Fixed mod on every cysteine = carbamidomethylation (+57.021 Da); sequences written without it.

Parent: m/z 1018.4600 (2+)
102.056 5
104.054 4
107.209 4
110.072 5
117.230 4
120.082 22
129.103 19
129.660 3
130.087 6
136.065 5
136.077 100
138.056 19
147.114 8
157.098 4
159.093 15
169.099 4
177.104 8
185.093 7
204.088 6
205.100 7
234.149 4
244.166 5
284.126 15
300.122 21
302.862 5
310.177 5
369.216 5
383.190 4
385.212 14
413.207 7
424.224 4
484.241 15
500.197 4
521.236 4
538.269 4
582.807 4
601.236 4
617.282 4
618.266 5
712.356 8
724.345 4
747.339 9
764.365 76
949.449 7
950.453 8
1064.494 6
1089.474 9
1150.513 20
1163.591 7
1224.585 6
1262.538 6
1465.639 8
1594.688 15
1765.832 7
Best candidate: [+43.0058]-DIAVEWESNGQPENNYK - 99%
PTMs: carbamylation on the N-terminus
Error: +6.6 ppm
Peak identities:
102.06	imm E
129.10	y1-18
130.09	y1-17
136.08	imm Y
147.11	y1
159.09	imm W
310.18	y2
424.22	y3
521.24	y4-17
538.27	y4
747.34	y6-17
764.37	y6
949.45	y8
950.45	y8 iso1
1150.51	y10
1262.54	y11-17
1465.64	y12
1594.69	y13

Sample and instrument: The sample derives from Homo sapiens. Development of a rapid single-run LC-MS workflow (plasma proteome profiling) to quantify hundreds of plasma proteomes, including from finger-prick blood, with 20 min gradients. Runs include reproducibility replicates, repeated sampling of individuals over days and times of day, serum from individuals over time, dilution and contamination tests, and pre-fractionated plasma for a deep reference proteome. Precursors were fragmented using HCD.